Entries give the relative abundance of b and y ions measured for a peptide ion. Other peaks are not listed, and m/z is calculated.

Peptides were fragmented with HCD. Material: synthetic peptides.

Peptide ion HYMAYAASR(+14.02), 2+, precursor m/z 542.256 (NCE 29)
[
[783.382, 100] (y7)
[946.445, 61] (y8)
[301.130, 50] (b2)
[652.341, 28] (y6)
[581.304, 12] (y5)
[418.241, 6] (y4)
[189.135, 5] (y1)
[432.170, 5] (b3)
[503.207, 5] (b4)
[347.204, 2] (y3)
[737.308, 2] (b6)
[666.270, 1] (b5)
]

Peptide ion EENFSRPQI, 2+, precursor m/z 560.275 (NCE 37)
[
[600.346, 100] (y5)
[861.458, 58] (y7)
[747.415, 47] (y6)
[357.213, 33] (y3)
[513.314, 21] (y4)
[259.092, 16] (b2)
[132.102, 10] (y1)
[373.135, 5] (b3)
[260.160, 4] (y2)
[990.500, 4] (y8)
[763.337, 3] (b6)
[860.390, 1] (b7)
]

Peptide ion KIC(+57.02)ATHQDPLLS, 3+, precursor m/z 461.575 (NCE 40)
[
[477.727, 100] (b8^2)
[106.050, 38] (y1)
[110.071, 14] (imm H)
[711.361, 12] (b6)
[954.446, 12] (b8)
[219.134, 10] (y2)
[420.213, 10] (b7^2)
[526.253, 9] (b9^2)
[356.184, 6] (b6^2)
[242.186, 4] (b2)
[574.302, 4] (b5)
[839.419, 4] (b7)
[402.217, 2] (b3)
[473.254, 2] (b4)
[582.795, 1] (b10^2)
]

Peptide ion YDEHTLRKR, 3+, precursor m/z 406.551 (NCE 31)
[
[527.791, 100] (y8^2)
[470.278, 46] (y7^2)
[405.756, 22] (y6^2)
[175.119, 13] (y1)
[279.098, 6] (b2)
[337.227, 6] (y5^2)
[286.703, 1] (y4^2)
[303.214, 1] (y2)
[673.447, 1] (y5)
]

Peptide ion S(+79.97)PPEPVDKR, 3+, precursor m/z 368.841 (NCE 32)
[
[614.362, 100] (y5)
[303.214, 69] (y2)
[175.119, 34] (y1)
[307.685, 30] (y5^2)
[418.241, 21] (y3)
[420.732, 15] (y7^2)
[743.405, 14] (y6)
[517.309, 6] (y4)
[840.457, 6] (y7)
[469.259, 4] (y8^2)
]

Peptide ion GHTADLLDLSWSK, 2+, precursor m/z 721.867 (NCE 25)
[
[195.088, 100] (b2)
[1248.647, 81] (y11)
[1147.599, 46] (y10)
[296.135, 38] (b3)
[1076.562, 24] (y9)
[620.340, 23] (y5)
[735.367, 20] (y6)
[848.451, 20] (y7)
[234.145, 18] (y2)
[507.256, 18] (y4)
[961.535, 16] (y8)
[482.199, 15] (b5)
[595.283, 14] (b6)
[708.367, 12] (b7)
[823.394, 12] (b8)
[420.224, 11] (y3)
[147.113, 10] (y1)
[367.172, 10] (b4)
[693.357, 10] (y12^2)
[936.479, 10] (b9)
[1023.511, 8] (b10)
[1209.590, 5] (b11)
[1296.622, 3] (b12)
]

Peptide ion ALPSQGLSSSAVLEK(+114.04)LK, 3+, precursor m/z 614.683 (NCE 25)
[
[829.460, 100] (y15^2)
[744.461, 29] (y5)
[631.377, 22] (y4)
[185.128, 14] (b2)
[843.530, 11] (y6)
[372.734, 6] (y5^2)
[502.335, 6] (y3)
[780.933, 6] (y14^2)
[147.113, 4] (y1)
[737.417, 4] (y13^2)
[1175.663, 4] (y10)
[260.197, 3] (y2)
[422.269, 3] (y6^2)
[588.335, 2] (y10^2)
[673.388, 2] (y12^2)
[1001.599, 2] (y8)
[1088.631, 2] (y9)
[1345.769, 1] (y12)
]

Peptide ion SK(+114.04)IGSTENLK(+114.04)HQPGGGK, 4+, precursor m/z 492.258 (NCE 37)
[
[415.230, 100] (y5)
[680.347, 24] (y7)
[318.177, 23] (y4)
[330.177, 17] (b2)
[261.156, 14] (y3)
[762.382, 14] (y14^2)
[204.134, 11] (y2)
[443.261, 11] (b3)
[461.746, 11] (y8^2)
[575.310, 11] (y10^2)
[922.485, 9] (y8)
[518.288, 8] (y9^2)
[690.355, 8] (y12^2)
[147.113, 7] (y1)
[543.289, 7] (y6)
[639.831, 6] (y11^2)
[733.871, 6] (y13^2)
[208.119, 5] (y5^2)
[500.283, 5] (b4)
[587.315, 5] (b5)
[340.677, 4] (y7^2)
[688.362, 4] (b6)
[272.148, 3] (y6^2)
[817.405, 3] (b7)
[466.228, 2] (b8^2)
[569.292, 2] (b14^3)
[818.924, 2] (y15^2)
[1149.612, 1] (y10)
]